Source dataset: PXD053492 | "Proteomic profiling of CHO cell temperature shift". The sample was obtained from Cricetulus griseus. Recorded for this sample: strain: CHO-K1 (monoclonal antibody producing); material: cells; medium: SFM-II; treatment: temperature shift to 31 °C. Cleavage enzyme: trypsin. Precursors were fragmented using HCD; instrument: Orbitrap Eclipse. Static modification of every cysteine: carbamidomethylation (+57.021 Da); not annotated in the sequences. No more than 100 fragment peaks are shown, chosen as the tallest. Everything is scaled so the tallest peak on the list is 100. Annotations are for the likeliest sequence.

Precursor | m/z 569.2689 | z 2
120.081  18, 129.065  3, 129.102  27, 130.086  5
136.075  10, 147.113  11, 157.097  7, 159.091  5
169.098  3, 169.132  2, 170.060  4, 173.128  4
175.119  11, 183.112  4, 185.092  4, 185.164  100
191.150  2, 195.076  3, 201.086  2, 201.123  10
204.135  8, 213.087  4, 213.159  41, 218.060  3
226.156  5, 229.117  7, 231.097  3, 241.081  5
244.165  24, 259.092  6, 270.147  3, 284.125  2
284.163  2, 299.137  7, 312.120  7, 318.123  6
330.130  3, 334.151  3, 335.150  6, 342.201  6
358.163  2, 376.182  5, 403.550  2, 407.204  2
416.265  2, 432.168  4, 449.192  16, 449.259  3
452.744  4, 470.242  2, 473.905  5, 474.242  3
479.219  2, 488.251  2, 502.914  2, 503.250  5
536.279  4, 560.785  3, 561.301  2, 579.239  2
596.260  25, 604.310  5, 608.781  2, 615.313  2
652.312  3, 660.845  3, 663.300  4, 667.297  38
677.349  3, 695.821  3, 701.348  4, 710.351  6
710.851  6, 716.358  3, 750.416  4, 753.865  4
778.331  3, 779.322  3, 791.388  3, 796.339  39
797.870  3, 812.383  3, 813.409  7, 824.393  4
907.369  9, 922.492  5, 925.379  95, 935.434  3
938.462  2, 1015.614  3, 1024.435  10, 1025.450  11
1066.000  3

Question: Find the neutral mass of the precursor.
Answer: Result 1136.523 Da; calc: (m/z − 1.00728) × 2.

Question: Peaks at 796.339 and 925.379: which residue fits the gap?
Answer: The distance between the peaks is 129.040, which fits the residue mass of glutamate (E), 129.043.

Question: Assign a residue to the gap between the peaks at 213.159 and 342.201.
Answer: Here the gap is 129.042, a match for glutamate (E) with its residue mass of 129.043.

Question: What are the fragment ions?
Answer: y1 +R (175.12), y2 +C (335.15), y3 +N (449.19), y4 +F (596.26), y5 +A (667.30), y5++ (334.15), y6 +E (796.34), y7 +E (925.38), b2 +LV (213.16), b3 +E (342.20), y2-NH3 (318.12), y3-NH3 (432.17), y4-NH3 (579.24), y6-H2O (778.33), y7-H2O (907.37), a2 (185.16), int EA (201.09), int VE-CO (201.12), int VE (229.12), int EE-CO (231.10), int EE-H2O (241.08), int EE (259.09), int EEA-H2O (312.12), int EEA (330.13), int VEE (358.16), F immonium (120.08)

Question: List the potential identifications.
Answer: LVEEAFNCR (prob. 0.99)

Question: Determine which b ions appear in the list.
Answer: b2 and b3.

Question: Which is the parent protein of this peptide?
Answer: Thimet oligopeptidase (Thop1, A0A9J7JTR1), residues 251 to 259; number of other genes with the same peptide: 1.